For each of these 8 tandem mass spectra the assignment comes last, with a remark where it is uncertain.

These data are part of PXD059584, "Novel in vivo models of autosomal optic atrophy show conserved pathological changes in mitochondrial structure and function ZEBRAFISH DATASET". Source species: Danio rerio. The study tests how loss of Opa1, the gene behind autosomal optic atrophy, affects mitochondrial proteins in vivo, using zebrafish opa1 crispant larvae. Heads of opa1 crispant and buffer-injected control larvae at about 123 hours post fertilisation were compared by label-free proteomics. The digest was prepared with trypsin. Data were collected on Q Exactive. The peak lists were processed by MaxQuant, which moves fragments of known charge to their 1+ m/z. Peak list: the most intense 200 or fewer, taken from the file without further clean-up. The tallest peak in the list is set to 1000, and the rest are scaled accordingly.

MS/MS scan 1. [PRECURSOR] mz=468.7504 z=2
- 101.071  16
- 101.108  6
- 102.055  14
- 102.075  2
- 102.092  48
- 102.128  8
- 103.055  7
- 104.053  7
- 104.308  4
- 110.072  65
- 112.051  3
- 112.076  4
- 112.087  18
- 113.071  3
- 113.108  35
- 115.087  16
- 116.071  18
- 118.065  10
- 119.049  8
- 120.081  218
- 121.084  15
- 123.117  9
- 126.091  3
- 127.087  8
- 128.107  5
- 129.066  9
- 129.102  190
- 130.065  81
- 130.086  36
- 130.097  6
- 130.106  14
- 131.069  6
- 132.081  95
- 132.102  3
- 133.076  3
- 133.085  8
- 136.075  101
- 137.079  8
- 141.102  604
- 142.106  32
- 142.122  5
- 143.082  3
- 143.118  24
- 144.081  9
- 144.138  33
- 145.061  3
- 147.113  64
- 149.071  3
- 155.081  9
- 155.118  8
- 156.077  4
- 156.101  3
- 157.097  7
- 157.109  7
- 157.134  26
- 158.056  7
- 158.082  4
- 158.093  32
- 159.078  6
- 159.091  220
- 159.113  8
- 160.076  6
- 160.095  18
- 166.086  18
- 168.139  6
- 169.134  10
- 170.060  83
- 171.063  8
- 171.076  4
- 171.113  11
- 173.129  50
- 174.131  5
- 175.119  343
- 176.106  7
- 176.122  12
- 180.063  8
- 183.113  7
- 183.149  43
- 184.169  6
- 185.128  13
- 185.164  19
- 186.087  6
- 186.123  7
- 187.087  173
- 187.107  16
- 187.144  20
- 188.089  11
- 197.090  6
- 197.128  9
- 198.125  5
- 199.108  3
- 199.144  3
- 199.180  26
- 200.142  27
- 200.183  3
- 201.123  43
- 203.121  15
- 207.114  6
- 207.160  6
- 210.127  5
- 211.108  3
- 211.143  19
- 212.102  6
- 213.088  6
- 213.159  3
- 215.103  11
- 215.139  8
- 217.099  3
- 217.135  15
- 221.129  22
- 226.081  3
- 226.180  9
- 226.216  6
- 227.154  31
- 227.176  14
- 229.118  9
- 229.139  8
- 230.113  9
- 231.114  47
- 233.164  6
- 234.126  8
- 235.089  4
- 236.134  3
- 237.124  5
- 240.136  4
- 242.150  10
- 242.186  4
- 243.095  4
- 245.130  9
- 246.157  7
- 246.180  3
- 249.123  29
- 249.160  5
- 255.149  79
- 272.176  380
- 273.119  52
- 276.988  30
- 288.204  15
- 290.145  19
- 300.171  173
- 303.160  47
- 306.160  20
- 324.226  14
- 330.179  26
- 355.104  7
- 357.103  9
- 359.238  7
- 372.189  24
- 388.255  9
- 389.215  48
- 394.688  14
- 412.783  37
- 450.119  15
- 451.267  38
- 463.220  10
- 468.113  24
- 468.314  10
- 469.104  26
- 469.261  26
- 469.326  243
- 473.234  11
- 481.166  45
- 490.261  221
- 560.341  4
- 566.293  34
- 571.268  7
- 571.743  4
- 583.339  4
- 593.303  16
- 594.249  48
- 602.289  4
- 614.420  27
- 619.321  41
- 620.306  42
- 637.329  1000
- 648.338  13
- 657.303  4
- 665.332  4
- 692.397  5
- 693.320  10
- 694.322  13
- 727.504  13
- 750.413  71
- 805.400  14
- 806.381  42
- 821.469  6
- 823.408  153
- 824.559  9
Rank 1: WLADYLR (probable, 95%)
Chemical formula: C45H65N11O11 | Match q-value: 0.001 | Source protein: Slit homolog 1a isoform X1 (slit1a, A0AC58H141) | Order not shown by the fragments: none
Fragment matches: Imm-R-NH3 (112.087) | Imm-Y (136.075) | Imm-Y isotope (137.079) | y1-H2O (157.109) | internal LA-CO (157.134) | y1-NH3 (158.093) | Imm-W (159.091) | Imm-W isotope (160.095) | y1 (175.119) | y1 isotope (176.122) | internal LA (185.128) | a2 (272.176) | y2 (288.204) | b2 (300.171) | y3 (451.267) | internal LADY (463.220) | y4 (566.293) | y5-H2O (619.321) | y5-NH3 (620.306) | y5 (637.329) | y6 (750.413)

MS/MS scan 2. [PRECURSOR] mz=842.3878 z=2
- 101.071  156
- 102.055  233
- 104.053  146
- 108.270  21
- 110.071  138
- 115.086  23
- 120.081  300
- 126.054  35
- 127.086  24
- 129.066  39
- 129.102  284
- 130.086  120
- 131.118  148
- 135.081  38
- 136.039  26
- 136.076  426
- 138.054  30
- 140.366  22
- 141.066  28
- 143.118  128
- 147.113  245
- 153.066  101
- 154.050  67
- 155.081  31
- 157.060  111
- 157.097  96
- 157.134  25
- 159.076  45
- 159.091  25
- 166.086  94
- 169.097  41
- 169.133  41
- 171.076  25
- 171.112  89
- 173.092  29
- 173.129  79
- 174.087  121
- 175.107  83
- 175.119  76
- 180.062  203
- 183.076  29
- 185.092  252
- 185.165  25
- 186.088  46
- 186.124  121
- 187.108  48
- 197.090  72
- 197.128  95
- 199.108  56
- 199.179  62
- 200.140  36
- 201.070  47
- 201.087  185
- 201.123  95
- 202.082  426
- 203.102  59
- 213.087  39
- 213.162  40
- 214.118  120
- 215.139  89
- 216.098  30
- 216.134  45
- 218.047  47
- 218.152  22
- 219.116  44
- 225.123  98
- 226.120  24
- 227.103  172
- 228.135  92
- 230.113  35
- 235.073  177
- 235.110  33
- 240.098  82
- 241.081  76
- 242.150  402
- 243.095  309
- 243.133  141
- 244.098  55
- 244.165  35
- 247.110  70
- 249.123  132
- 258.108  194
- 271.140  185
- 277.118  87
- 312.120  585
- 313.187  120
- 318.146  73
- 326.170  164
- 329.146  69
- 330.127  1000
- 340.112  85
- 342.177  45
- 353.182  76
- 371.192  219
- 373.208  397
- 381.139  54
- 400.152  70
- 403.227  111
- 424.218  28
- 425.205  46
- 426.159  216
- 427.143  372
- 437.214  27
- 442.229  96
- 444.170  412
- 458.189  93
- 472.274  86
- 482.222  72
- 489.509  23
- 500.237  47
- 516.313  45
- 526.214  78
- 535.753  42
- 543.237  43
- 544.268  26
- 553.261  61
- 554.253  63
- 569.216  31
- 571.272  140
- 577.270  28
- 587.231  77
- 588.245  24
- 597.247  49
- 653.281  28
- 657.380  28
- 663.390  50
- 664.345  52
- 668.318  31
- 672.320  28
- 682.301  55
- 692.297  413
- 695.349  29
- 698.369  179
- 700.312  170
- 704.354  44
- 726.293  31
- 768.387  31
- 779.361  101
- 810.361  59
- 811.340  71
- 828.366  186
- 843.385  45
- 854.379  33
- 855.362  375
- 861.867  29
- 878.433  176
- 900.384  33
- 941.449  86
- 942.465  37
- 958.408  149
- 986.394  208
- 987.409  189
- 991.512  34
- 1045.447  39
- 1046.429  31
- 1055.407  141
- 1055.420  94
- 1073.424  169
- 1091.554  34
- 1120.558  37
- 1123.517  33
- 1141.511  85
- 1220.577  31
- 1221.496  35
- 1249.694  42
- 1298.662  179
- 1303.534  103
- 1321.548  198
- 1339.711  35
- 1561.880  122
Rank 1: none found

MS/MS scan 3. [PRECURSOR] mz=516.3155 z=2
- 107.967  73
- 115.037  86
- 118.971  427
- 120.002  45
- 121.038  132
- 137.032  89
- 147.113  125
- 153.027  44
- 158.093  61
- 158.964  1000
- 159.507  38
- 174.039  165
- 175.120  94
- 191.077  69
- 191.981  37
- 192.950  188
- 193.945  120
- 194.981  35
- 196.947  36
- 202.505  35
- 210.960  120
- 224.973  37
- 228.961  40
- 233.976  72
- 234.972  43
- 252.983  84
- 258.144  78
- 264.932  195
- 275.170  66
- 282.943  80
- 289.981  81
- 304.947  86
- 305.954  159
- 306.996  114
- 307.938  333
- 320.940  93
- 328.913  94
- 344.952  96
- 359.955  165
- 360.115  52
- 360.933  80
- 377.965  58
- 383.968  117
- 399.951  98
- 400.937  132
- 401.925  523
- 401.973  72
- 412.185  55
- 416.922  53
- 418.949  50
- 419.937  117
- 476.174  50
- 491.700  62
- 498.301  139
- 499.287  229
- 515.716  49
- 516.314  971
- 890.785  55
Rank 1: no confident match

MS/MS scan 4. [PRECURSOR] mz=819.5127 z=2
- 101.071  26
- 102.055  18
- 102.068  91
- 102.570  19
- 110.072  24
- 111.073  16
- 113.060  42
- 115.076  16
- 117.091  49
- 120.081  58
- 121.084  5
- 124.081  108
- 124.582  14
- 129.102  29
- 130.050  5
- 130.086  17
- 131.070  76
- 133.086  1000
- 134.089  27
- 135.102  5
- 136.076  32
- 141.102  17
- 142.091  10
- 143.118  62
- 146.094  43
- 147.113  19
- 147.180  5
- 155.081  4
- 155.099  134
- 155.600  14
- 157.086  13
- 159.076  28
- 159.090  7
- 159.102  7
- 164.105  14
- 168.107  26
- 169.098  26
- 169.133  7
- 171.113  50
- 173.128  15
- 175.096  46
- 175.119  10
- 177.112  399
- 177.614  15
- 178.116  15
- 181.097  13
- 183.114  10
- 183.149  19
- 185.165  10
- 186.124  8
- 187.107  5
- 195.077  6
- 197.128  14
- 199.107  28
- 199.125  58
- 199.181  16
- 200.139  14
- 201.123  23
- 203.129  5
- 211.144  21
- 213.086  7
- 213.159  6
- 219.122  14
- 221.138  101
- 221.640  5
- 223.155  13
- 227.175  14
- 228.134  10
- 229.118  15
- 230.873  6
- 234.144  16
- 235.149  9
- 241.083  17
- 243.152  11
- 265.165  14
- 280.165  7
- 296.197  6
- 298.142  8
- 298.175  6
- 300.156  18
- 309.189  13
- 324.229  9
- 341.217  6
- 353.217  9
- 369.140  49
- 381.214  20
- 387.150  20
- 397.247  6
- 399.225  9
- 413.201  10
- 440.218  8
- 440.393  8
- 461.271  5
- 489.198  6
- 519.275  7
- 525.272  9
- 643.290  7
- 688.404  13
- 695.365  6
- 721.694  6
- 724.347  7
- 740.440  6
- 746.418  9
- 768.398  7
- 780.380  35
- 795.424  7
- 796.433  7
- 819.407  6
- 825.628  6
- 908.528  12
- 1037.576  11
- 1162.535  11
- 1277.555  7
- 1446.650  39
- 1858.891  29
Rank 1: unassigned

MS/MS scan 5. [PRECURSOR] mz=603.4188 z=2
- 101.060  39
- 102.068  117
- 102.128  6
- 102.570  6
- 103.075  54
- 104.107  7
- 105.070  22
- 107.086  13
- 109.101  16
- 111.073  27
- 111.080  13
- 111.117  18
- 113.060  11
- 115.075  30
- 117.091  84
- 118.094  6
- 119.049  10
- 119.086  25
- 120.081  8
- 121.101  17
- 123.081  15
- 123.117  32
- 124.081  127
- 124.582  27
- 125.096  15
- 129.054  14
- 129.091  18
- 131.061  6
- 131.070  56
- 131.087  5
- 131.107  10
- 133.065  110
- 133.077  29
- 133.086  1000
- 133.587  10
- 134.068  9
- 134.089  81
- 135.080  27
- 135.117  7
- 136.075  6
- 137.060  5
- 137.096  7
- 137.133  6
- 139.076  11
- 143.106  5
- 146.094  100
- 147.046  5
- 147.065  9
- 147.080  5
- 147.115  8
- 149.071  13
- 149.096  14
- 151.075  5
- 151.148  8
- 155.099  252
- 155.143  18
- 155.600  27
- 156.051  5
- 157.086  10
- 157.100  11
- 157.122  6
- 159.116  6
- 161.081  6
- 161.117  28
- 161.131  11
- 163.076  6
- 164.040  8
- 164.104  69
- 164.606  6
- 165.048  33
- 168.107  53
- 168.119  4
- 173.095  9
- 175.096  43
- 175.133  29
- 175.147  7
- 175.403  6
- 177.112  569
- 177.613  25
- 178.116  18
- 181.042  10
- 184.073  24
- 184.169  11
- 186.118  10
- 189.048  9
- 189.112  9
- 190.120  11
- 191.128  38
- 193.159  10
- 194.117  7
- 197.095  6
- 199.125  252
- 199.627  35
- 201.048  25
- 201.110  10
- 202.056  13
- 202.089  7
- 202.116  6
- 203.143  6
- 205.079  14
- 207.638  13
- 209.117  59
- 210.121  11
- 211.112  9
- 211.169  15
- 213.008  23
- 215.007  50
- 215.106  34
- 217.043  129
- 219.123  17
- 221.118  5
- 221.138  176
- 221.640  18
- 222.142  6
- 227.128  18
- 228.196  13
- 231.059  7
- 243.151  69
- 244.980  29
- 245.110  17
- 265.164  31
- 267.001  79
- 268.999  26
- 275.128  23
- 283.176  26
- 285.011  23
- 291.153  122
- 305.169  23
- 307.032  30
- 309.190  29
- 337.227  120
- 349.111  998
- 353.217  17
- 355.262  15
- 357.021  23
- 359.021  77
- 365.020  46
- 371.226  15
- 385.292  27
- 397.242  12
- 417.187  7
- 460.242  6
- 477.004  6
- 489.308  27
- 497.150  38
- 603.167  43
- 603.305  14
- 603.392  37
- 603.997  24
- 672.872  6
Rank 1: no confident match

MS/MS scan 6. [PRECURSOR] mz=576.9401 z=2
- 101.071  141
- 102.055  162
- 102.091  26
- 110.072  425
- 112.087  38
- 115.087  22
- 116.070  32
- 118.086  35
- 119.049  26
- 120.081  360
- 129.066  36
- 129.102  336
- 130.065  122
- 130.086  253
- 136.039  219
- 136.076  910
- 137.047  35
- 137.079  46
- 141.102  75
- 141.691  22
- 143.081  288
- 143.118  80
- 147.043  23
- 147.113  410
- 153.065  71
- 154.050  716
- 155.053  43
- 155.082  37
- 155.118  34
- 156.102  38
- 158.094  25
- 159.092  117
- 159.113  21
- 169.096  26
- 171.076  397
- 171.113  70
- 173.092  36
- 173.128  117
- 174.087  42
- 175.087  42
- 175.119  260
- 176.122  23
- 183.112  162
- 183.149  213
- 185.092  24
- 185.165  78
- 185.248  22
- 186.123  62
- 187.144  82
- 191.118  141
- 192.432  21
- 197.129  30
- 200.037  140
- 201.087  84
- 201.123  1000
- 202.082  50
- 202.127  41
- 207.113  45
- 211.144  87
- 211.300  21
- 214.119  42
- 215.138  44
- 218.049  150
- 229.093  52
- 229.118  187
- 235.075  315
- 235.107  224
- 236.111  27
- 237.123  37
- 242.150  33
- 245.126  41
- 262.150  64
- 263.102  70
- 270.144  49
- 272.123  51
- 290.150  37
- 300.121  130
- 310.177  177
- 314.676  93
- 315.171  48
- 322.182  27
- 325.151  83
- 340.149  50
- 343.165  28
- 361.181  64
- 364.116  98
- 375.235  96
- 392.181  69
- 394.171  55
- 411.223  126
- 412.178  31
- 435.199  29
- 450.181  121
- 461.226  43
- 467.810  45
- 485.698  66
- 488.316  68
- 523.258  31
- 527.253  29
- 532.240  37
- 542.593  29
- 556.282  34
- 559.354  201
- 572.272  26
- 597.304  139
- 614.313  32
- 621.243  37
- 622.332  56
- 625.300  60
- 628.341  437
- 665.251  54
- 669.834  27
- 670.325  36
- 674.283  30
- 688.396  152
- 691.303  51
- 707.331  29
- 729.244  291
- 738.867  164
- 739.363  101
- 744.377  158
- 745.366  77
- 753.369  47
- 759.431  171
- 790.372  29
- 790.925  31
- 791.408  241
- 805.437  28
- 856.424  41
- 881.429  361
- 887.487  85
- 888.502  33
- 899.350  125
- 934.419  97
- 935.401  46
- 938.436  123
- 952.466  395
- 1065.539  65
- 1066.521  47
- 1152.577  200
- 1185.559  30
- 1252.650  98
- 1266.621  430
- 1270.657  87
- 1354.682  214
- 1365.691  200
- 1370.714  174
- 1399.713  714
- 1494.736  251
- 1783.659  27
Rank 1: no reliable match

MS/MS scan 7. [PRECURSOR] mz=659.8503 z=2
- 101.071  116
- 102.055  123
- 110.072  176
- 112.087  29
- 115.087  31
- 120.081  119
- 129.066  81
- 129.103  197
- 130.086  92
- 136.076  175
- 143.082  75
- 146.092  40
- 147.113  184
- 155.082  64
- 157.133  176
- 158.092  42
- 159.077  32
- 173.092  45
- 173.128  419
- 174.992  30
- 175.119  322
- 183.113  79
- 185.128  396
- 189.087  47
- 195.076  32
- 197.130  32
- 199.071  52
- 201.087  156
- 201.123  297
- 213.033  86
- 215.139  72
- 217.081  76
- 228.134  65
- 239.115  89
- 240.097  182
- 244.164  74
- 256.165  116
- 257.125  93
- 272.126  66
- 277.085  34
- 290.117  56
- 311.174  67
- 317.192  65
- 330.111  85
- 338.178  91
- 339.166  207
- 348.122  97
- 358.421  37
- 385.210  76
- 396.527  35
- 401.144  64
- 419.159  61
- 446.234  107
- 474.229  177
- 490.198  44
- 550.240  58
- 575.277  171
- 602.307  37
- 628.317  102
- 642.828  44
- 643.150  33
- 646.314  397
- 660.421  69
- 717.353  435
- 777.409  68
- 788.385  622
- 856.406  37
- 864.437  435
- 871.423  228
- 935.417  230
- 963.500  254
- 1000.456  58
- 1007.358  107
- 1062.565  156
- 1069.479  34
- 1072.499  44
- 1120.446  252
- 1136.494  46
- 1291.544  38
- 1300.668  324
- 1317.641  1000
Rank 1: QQVVSSSEVTVR (probable, 90%)
Chemical formula: C54H95N17O21 | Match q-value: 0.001 | Source protein: Xin actin-binding repeat-containing 2a (xirp2a, F8W4U4) | Order not shown by the fragments: S6-V11
Fragment matches: a1 (101.071) | Imm-E (102.055) | Imm-R-NH3 (112.087) | y1-NH3 (158.092) | y1 (175.119) | b2-H2O (239.115) | b2-NH3 (240.097) | b2 (257.125) | b3-H2O (338.178) | b3-NH3 (339.166) | y7 (777.409) | y8 (864.437) | y9 (963.500) | y10 (1062.565)

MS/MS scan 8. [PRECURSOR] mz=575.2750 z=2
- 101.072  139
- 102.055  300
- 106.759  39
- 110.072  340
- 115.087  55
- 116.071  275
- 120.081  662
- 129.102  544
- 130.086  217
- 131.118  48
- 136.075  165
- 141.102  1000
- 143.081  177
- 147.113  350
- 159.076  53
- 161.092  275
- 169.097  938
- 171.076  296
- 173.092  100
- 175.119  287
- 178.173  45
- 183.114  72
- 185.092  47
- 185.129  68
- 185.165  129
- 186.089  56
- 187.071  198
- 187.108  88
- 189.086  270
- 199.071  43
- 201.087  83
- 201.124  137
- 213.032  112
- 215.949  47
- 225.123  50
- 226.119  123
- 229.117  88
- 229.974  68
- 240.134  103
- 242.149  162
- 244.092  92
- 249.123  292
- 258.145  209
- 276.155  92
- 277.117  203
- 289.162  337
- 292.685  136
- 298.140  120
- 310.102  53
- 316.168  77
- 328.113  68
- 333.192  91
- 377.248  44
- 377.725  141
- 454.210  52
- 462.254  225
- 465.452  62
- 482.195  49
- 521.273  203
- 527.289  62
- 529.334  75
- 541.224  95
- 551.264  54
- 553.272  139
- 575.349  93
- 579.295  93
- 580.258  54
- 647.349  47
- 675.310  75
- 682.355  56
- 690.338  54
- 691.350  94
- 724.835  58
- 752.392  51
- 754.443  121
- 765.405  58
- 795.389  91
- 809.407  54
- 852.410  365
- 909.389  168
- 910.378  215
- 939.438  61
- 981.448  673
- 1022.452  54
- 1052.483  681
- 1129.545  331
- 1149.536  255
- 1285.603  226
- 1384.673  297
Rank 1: PAEGGEFSVEK (probable, 90%)
Chemical formula: C50H76N12O19 | Order not shown by the fragments: G5-E6, S8-V9
Fragment matches: Imm-E (102.055) | Imm-F (120.081) | y1-H2O (129.102) | y1-NH3 (130.086) | a2 (141.102) | y1 (147.113) | b2 (169.097) | internal EGG (244.092) | y2-H2O (258.145) | y2 (276.155) | b3 (298.140) | y4 (462.254) | b6 (541.224) | y7 (795.389) | y8 (852.410) | y9 (981.448) | y10 (1052.483) | precursor (1149.536)